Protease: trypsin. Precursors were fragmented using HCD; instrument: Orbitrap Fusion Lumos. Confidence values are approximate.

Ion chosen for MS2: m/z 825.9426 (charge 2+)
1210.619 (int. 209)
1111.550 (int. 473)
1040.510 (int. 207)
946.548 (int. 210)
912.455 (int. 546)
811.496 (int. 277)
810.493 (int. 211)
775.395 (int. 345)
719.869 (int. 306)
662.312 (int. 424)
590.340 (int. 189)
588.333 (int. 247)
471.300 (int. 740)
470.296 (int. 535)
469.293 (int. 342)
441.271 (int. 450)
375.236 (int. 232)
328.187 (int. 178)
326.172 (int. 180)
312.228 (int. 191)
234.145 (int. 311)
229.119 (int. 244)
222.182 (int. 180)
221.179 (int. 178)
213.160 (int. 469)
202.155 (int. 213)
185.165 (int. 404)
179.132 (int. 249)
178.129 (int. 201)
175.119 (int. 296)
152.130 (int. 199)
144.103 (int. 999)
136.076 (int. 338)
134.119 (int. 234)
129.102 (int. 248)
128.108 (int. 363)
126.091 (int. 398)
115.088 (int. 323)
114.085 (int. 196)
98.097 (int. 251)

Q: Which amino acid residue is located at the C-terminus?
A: Arginine (R)

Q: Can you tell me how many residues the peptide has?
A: Residue count: 15.

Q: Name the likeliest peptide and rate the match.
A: LVVEVAQHLGDDTVR [0.99]

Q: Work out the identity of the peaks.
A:
  175.12 y1
  375.24 y3
  662.31 y6
  775.40 y7
  912.46 y8
  1040.51 y9
  1111.55 y10
  1210.62 y11
  719.87 y13^2
  213.16 b2
  312.23 b3
  441.27 b4
  185.17 a2
  328.19 internal VVE

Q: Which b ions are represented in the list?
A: b2, b3 and b4.

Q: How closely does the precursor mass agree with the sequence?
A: Theoretical m/z = 825.9441, thus error = -1.8 ppm.